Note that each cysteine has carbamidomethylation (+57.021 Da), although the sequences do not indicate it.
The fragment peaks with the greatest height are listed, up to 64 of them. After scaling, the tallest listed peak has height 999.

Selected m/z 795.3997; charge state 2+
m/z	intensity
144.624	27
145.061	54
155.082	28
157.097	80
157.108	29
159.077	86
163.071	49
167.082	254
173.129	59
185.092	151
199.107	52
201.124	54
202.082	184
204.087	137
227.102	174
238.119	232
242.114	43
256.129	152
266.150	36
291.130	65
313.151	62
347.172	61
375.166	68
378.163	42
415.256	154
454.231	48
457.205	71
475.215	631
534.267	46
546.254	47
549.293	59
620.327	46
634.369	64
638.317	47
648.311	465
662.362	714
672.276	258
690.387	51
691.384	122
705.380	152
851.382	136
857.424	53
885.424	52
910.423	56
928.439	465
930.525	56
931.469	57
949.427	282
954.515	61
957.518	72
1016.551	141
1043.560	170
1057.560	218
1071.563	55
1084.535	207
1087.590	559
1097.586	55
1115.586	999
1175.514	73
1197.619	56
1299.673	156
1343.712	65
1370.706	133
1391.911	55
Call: SASFLRPPSTAPSAGGS (confidence 99%)
Mods: none
Chemical formula: C68H108N20O24
Monoisotopic mass: 1588.7845 Da
Mass error: +0.2 ppm
Explained intensity: 61%
Bonds covered: 10 of 16
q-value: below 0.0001
Protein: Protein turtle homolog A (Igsf9, Q05BQ1)
Position in protein: 1030-1046
Species: Mus musculus
Precursor neutral mass: 1588.785 Da
Order not fixed by the main ion series: S1-A2, S3-F4, P7-T10, G16-S17
What each peak is: 1115.586: b11 | 662.362: b6 | 475.215: y6 | 1087.590: a11 | 928.439: y11 | 167.082: PS-H2O internal | 238.119: APS-H2O internal | 1084.535: y12 | 202.082: y3-H2O | 1299.673: b13 | 256.129: APS internal | 185.092: PS internal | 1370.706: b14 | 159.077: b2 | 157.097: PS-CO internal | 457.205: y6-H2O | 375.166: b4-H2O | 291.130: y4 | 634.369: a6 | 313.151: PSAG internal | 549.293: b11-H2O++ | 910.423: y11-H2O | 1197.619: y13 | 145.061: y2-H2O | 163.071: y2 | 454.231: PPSTA internal | 546.254: y7 | 378.163: y5

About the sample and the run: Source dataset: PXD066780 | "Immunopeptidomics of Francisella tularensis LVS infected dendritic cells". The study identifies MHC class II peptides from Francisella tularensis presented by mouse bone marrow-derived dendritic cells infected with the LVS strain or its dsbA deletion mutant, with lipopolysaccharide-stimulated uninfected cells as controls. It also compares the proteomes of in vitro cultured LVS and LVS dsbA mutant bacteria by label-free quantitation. There was no protease digestion in this experiment. The instrument used was Q Exactive.